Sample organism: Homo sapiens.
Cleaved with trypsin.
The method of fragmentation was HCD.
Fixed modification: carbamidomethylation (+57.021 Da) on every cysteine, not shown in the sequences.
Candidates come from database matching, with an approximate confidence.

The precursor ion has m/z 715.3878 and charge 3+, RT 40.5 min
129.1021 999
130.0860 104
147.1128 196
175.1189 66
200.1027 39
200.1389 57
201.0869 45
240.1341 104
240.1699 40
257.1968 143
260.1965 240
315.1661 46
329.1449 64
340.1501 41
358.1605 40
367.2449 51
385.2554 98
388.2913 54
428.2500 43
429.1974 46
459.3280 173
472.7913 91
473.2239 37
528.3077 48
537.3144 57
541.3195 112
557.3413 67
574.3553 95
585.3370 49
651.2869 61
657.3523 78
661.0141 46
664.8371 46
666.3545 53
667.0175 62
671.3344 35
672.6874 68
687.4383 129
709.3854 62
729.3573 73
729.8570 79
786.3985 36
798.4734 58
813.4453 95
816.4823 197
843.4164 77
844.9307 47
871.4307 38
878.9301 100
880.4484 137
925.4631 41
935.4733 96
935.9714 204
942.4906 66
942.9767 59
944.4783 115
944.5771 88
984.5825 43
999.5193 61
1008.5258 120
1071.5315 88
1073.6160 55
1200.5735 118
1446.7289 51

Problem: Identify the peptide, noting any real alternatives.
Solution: KKQAELDEEEKEIDAKLK
Confidence: 0.99
Alternative assignments: -

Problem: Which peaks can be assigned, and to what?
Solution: 129.1021 = b2++ | 130.0860 = y1-NH3 | 147.1128 = y1 | 200.1027 = int QA | 200.1389 = int AK | 201.0869 = int AE | 240.1699 = b2-NH3 | 257.1968 = b2 | 260.1965 = y2 | 315.1661 = int DAK | 329.1449 = int QAE | 340.1501 = int ELD-H2O | 358.1605 = int ELD | 367.2449 = b3-H2O | 385.2554 = b3 | 388.2913 = y3 | 428.2500 = int IDAK | 429.1974 = int AELD | 459.3280 = y4 | 472.7913 = y8++ | 528.3077 = y9-H2O++ | 537.3144 = y9++ | 557.3413 = a5 | 574.3553 = y5 | 585.3370 = b5 | 657.3523 = y11-H2O++ | 664.8371 = b11++ | 666.3545 = y11++ | 672.6874 = y17+++ | 687.4383 = y6 | 709.3854 = parent-H2O+++ | 729.3573 = b12++ | 729.8570 = b12++ isotope | 798.4734 = y7-H2O | 813.4453 = b7 | 816.4823 = y7 | 843.4164 = b14++ | 844.9307 = y14++ | 878.9301 = b15++ | 880.4484 = y15++ | 925.4631 = b8-NH3 | 935.4733 = y16-H2O++ | 935.9714 = y16-NH3++ | 942.4906 = b8 | 942.9767 = b16++ | 944.4783 = y16++ | 944.5771 = y8 | 999.5193 = b17++ | 1008.5258 = y17++ | 1071.5315 = b9 | 1073.6160 = y9 | 1200.5735 = b10 | 1446.7289 = y12